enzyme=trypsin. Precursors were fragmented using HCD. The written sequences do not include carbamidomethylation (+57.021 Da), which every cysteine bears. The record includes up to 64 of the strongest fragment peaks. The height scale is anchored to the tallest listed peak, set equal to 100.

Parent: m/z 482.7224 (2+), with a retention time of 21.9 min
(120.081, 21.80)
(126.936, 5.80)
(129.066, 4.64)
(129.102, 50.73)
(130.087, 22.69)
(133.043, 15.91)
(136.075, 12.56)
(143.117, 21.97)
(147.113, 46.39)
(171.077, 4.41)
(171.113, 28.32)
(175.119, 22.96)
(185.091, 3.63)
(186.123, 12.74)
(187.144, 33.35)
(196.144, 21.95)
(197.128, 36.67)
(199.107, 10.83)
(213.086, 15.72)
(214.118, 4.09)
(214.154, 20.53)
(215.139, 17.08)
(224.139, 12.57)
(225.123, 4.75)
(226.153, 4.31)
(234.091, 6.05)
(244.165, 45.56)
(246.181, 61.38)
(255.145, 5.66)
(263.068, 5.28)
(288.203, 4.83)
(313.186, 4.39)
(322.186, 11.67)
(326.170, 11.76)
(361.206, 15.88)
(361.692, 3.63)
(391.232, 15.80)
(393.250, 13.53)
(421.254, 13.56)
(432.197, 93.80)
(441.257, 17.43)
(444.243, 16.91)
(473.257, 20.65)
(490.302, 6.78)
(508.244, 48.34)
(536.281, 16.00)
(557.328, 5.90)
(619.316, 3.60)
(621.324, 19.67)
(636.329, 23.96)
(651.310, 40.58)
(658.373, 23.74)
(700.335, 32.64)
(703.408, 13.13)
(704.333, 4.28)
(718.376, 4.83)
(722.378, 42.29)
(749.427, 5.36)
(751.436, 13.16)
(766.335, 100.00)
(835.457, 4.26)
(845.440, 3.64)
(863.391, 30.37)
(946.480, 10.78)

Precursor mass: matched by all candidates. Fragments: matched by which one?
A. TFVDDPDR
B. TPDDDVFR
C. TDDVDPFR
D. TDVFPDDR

The answer is B. Matches (b and y ions) = 3 for A, 9 for B, 4 for C and 3 for D.

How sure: very high, 99%
Annotated peaks: 120.081 (imm F), 171.113 (a2), 175.119 (y1), 199.107 (b2), 322.186 (y2), 421.254 (y3), 432.197 (y7^2+), 536.281 (y4), 651.310 (y5), 766.335 (y6), 863.391 (y7)